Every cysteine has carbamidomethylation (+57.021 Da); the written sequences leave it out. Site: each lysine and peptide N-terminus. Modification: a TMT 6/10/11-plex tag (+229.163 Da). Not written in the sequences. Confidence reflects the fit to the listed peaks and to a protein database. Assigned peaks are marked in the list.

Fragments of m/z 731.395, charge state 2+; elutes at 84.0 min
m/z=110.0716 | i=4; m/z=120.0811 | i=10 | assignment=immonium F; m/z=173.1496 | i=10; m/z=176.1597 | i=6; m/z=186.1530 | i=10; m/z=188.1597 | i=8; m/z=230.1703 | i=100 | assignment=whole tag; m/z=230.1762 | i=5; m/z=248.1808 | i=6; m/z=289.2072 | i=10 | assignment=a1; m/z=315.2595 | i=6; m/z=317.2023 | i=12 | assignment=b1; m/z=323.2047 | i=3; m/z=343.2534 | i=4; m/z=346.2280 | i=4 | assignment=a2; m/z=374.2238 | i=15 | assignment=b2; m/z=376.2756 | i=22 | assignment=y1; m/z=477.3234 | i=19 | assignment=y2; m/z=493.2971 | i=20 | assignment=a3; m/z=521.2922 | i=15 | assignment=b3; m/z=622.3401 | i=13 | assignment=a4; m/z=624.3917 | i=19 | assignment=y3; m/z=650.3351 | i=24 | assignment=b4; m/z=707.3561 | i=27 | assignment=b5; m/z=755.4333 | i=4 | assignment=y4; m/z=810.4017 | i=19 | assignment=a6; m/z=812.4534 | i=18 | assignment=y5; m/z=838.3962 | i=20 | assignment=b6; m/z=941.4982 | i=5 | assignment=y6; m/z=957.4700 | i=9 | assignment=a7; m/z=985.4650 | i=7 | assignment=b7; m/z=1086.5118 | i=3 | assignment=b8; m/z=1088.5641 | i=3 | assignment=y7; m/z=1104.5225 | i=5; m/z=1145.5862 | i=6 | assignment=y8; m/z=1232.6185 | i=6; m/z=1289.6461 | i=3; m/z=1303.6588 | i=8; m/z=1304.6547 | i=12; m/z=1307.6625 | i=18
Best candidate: SGFEGMFTK
Certainty: secure
Monoisotopic mass: 1460.7739 Da
Intensity explained: 78%
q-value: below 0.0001
Protein match: E3 SUMO-protein ligase RanBP2 (RANBP2, P49792)
Observed mass: 1460.775 Da

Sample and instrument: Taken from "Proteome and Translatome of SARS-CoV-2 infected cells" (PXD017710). The sample under study is from Homo sapiens. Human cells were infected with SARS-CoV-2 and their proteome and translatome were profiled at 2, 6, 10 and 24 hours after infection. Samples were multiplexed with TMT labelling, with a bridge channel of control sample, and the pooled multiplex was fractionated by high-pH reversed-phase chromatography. Recorded for this sample: run type: fraction series; material: cells; fraction: 6. Protein digestion was performed with trypsin. Recorded with HCD fragmentation (instrument: Q Exactive HF).